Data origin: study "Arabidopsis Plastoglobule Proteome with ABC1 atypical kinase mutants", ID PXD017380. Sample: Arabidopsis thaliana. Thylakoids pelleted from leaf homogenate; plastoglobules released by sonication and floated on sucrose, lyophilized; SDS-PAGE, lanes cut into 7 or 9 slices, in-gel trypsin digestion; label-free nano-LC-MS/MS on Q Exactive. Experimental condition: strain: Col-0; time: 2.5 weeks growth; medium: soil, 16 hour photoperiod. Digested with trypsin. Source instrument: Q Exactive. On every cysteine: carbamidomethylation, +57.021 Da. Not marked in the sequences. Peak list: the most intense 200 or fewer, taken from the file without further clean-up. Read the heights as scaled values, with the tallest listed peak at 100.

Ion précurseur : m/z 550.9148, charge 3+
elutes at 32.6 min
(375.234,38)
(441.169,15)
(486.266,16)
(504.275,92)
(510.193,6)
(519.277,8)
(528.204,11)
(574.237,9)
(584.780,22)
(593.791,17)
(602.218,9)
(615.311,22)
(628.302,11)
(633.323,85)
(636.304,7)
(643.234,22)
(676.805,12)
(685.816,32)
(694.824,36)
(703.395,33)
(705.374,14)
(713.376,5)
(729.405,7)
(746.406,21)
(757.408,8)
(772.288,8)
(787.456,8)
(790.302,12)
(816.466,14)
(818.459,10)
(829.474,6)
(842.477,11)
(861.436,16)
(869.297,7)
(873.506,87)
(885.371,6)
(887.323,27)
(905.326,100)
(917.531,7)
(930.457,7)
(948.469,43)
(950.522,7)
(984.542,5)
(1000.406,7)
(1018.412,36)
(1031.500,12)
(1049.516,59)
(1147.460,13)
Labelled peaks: y3 at 375.234 | y4-18 at 486.266 | y4 at 504.275 | b10^2+ at 574.237 | y10-18^2+ at 584.780 | y10^2+ at 593.791 | b5 at 602.218 | y5-18 at 615.311 | y11-18^2+ at 628.302 | y5 at 633.323 | y12-18^2+ at 685.816 | y12^2+ at 694.824 | y6 at 746.406 | b7-18 at 772.288 | b7 at 790.302 | y7 at 861.436 | b8-18 at 887.323 | b8 at 905.326 | y8-18 at 930.457 | y8 at 948.469 | b9-18 at 1000.406 | b9 at 1018.412 | y9-18 at 1031.500 | y9 at 1049.516 | b10 at 1147.460
Possible sequences:
1. DFDSHTSDLEEISR 0.99
Modified residues: none | Molecular formula: C68H103N19O29 | Cleavages seen: 9 of 13 | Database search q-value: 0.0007 | Residues whose order the peaks leave open: D1-F2, D3-S4, I12-R14